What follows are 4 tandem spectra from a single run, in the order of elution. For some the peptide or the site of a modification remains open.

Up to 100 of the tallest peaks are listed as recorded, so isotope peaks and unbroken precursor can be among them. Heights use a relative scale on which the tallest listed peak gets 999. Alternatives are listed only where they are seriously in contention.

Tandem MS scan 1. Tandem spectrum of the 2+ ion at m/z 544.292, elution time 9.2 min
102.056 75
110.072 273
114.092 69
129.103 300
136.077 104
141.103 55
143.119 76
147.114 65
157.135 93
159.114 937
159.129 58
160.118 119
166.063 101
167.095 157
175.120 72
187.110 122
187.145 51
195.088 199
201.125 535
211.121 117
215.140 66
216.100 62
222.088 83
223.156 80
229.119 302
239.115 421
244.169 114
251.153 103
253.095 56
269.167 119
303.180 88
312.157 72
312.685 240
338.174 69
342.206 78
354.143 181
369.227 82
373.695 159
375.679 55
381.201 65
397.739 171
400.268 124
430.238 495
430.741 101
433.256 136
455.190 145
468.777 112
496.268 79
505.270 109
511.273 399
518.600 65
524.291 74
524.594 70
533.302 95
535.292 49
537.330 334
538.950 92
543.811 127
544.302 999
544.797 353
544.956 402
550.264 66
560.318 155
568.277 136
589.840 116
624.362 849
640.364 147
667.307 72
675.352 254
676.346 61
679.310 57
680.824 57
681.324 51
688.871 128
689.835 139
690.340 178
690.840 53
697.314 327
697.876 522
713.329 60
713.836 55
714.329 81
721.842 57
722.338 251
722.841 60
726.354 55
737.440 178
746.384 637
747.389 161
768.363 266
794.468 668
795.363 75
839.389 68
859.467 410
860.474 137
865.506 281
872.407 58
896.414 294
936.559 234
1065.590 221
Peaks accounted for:
175.120 y1 +R
303.180 y2 +Q
560.318 y4 +KE
675.352 y5 +D
338.174 y5++
746.384 y6 +A
373.695 y6++
859.467 y7 +I
430.238 y7++
229.119 b2 +DI
342.206 b3 +I
201.125 a2
535.292 p-H2O++
102.056 immonium E
430.741 y7++ iso1
747.389 y6 iso1
860.474 y7 iso1
Assignment: DIIADKEQR
Probability: 85%
Other candidates: none close
Further peaks fit a co-eluting peptide: THDTIEAAGLSHRPK, charge 3, m/z 544.96; its peaks: y1 147.114, b2 239.115, y2 244.169, b3 354.143, y3 400.268, b4 455.190, y4 537.330, b5 568.277, y5 624.362, b6 697.314, y7 794.468, b8 839.389, y8 865.506, b9 896.414, y10 1065.590

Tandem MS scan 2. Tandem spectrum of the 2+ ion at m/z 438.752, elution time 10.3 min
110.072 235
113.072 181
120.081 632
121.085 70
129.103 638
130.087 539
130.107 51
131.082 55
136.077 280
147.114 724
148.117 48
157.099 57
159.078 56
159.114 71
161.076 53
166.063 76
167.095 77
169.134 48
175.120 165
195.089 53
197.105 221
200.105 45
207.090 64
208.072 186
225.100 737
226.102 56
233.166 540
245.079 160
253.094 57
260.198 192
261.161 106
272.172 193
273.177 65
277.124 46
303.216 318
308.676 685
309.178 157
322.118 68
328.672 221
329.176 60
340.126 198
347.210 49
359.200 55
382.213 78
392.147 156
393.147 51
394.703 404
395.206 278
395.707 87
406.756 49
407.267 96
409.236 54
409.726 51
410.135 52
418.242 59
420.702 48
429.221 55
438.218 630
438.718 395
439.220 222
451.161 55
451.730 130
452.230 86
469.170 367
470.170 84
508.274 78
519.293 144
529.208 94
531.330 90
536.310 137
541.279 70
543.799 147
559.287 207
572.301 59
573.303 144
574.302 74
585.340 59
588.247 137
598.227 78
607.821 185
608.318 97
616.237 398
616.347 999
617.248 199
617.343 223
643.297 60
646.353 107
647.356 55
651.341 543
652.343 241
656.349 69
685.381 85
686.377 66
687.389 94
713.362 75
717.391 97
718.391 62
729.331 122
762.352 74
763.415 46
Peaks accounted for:
175.120 y1 +R
303.216 y2 +K
418.242 y3 +D
519.293 y4 +T
616.347 y5 +P
308.676 y5++
763.415 y6 +F
382.213 y6++
261.161 b2 +LF
233.166 a2
120.081 immonium F
121.085 immonium F iso1
309.178 y5++ iso1
Assignment: LFPTDKR
Probability: 90%
Other candidates: none close

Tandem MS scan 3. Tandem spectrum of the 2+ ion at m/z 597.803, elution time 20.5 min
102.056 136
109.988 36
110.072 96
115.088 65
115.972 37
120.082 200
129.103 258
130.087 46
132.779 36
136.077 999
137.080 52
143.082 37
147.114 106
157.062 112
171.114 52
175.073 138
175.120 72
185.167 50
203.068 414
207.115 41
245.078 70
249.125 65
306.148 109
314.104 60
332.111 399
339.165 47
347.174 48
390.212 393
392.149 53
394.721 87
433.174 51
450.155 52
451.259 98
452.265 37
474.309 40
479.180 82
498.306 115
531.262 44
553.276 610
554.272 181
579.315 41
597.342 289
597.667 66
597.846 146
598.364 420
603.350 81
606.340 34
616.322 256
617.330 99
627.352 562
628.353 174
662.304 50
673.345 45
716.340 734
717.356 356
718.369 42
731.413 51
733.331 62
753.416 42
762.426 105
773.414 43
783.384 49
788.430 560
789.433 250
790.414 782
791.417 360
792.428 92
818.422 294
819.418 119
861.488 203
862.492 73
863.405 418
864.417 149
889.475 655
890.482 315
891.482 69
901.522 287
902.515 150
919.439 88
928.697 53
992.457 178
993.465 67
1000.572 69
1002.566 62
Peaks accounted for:
175.120 y1 +R
616.322 y5
818.422 y7 +TT
143.082 b2 +AA
306.148 b3 +Y
553.276 y10-H2O++
115.088 a2
136.077 immonium Y
137.080 immonium Y iso1
617.330 y5 iso1
819.418 y7 iso1
Assignment: AAYATTPSAWR
Probability: 50%
Other candidates: none close
Further peaks fit a co-eluting peptide: RLLDEYVIGQEQAKK, charge 3, m/z 597.34; its peaks: y1 147.114, y4 474.309, b4 498.306, y5 603.350, b5 627.352, y6 731.413, y7 788.430, b6 790.414, y8 901.522, b8 1002.566

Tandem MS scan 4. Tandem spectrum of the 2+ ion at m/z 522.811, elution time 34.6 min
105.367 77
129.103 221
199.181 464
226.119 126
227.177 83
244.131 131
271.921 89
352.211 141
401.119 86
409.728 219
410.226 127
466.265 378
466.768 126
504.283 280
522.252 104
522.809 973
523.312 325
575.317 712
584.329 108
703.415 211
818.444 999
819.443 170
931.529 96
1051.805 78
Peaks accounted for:
703.415 y6
352.211 y6++
818.444 y7 +D
409.728 y7++
931.529 y8 +I
466.265 y8++
227.177 b2 +LI
199.181 a2
522.809 p++
410.226 y7++ iso1
466.768 y8++ iso1
523.312 p++ iso1
819.443 y7 iso1
Assignment: LIDVTVQTR
Probability: 60%
Other candidates: none close

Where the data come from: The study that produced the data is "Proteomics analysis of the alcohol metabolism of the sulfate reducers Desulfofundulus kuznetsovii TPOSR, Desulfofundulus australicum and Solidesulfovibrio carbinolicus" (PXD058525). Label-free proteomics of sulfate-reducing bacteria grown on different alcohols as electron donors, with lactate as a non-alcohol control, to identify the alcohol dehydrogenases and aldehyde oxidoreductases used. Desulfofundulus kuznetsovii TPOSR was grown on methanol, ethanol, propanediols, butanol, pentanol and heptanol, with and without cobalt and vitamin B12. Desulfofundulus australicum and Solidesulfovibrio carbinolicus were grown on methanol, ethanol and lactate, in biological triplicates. Proteolysis: trypsin. Run on Orbitrap Exploris 480, fragmented with HCD.